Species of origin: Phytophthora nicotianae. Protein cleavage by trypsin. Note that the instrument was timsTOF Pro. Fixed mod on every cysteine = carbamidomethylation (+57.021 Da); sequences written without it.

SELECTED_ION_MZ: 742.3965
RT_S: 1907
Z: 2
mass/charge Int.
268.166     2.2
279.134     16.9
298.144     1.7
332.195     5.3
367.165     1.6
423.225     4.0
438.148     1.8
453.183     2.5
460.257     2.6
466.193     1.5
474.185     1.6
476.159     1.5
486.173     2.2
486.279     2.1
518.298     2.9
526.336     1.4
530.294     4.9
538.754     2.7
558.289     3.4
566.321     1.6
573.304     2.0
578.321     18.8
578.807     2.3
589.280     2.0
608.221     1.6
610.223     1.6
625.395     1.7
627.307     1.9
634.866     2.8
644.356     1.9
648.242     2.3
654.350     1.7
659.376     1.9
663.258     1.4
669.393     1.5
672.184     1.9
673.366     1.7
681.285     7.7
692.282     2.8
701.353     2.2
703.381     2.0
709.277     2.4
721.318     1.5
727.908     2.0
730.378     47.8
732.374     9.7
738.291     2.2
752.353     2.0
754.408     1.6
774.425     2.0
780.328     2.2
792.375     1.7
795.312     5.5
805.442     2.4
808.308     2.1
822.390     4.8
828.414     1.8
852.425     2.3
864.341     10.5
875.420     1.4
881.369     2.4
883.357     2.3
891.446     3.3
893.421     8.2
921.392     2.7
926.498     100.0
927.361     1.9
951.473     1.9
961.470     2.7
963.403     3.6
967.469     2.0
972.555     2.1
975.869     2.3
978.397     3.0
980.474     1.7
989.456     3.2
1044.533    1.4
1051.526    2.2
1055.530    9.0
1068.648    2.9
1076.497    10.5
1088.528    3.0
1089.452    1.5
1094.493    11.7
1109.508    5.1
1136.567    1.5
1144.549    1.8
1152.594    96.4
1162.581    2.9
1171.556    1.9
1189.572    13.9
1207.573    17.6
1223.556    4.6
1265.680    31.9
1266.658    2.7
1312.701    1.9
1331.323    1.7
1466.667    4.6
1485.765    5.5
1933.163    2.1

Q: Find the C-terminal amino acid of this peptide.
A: The residue is arginine (R).

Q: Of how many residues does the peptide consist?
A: Residues: 13.

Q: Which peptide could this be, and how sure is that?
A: AFLPEPVPDETLR (0.99)

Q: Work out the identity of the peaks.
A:
* 332.20 = b3
* 423.23 = internal-PEPV
* 518.30 = y4
* 558.29 = b5
* 730.38 = y6
* 754.41 = b7
* 926.50 = y8
* 1055.53 = y9
* 1152.59 = y10
* 1265.68 = y11

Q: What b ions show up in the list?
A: b3, b5 and b7.